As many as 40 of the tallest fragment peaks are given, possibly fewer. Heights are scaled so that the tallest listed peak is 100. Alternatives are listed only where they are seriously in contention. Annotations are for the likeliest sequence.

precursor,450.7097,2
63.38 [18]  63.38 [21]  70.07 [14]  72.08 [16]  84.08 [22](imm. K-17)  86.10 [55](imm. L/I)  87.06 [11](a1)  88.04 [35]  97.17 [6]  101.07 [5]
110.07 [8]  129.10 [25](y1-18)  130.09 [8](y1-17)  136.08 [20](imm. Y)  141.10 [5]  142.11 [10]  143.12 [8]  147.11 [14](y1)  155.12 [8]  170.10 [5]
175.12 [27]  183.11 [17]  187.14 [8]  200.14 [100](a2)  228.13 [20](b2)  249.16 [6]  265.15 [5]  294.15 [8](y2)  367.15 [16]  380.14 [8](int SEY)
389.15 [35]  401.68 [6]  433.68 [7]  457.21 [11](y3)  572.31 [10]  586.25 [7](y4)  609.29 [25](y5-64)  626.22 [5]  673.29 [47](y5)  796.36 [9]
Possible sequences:
1. NLSEYM[+15.9949]K: 0.99
Chemical formula: C38H61N9O14S | Error: -1.1 ppm | Share of listed intensity explained: 55% | Organism: Drosophila melanogaster | Neutral mass: 899.405 Da | Stretches of unproven order: N1-L2

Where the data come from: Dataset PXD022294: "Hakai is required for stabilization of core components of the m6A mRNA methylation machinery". The sample derives from Drosophila melanogaster. Conditions of this sample: strain: S2R+; material: cells; genotype: control knockdown (lacZ dsRNA). Digestion of the proteins employed trypsin. Data were collected with HCD fragmentation on Q Exactive Plus.